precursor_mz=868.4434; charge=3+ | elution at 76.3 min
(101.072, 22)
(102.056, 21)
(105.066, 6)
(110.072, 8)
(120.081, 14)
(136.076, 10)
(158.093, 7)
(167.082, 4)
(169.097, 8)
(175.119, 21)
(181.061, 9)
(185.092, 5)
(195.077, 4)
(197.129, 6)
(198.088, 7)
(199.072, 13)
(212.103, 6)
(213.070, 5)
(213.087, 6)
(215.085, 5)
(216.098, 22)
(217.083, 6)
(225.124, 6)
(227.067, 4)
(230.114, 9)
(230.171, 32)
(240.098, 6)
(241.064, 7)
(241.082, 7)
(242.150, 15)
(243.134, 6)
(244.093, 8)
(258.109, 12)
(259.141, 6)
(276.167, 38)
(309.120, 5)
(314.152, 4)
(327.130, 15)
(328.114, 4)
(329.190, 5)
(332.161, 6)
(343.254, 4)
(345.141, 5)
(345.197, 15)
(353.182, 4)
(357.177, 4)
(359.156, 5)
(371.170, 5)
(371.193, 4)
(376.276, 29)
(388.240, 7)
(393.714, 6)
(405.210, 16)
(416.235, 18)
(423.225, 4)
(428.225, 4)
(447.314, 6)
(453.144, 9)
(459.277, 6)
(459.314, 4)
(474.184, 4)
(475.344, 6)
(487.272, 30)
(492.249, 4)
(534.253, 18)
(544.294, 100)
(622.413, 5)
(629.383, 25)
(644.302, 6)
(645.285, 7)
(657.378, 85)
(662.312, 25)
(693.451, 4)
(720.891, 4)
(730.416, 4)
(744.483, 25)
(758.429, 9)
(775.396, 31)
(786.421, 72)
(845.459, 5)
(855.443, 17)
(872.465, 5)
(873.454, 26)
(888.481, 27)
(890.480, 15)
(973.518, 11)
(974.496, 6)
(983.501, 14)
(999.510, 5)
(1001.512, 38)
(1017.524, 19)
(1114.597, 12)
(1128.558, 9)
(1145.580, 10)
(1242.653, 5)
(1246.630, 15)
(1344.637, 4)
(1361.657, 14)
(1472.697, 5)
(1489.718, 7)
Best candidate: [TMT6plex]-DAAGLESQLQDTQELLQEETR
Certainty: confident, 99%
Elemental formula: C105[13C]4H180N29[15N]O43; Monoisotopic mass: 2602.2925 Da; Precursor error: +6.1 ppm; Bond coverage: 20 of 20; Source protein: Myosin-10 (Myh10, Q61879); Position in protein: 1309-1329; Observed mass: 2602.308 Da; Residues whose order the peaks leave open: none
Annotated peaks: 175.119 (y1), 276.167 (y2), 405.210 (y3), 534.253 (y4), 662.312 (y5), 775.396 (y6), 888.481 (y7), 1017.524 (y8), 1145.580 (y9), 1246.630 (y10), 1361.657 (y11), 1489.718 (y12), 345.197 (b1), 416.235 (b2), 487.272 (b3), 544.294 (b4), 657.378 (b5), 786.421 (b6), 873.454 (b7), 1001.512 (b8), 1114.597 (b9), 1242.653 (b10), 158.093 (y1-NH3), 259.141 (y2-NH3), 644.302 (y5-H2O), 645.285 (y5-NH3), 999.510 (y8-H2O), 1128.558 (y9-NH3), 1344.637 (y11-NH3), 1472.697 (y12-NH3), 855.443 (b7-H2O), 983.501 (b8-H2O), 388.240 (a2), 459.277 (a3), 629.383 (a5), 758.429 (a6), 845.459 (a7), 973.518 (a8), 198.088 (internal SQ-H2O), 199.072 (internal ES-H2O), 212.103 (internal TQ-H2O), 216.098 (internal SQ), 217.083 (internal ES), 225.124 (internal LE-H2O), 230.114 (internal TQ), 240.098 (internal QE-H2O), 242.150 (internal QL), 243.134 (internal LE), 244.093 (internal QD), 258.109 (internal QE), 327.130 (internal ESQ-H2O), 345.141 (internal ESQ), 353.182 (internal QEL-H2O), 357.177 (internal LQD), 359.156 (internal TQE), 371.193 (internal QEL), 474.184 (internal DTQE), 101.072 (Imm-Q), 102.056 (Imm-E), 230.171 (tag ion)

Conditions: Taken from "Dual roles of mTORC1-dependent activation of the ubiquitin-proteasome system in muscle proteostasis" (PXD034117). Taxonomy: Mus musculus. Conditions of this sample: material: skeletal muscle. Enzyme: trypsin. For these measurements the instrument was Q Exactive HF.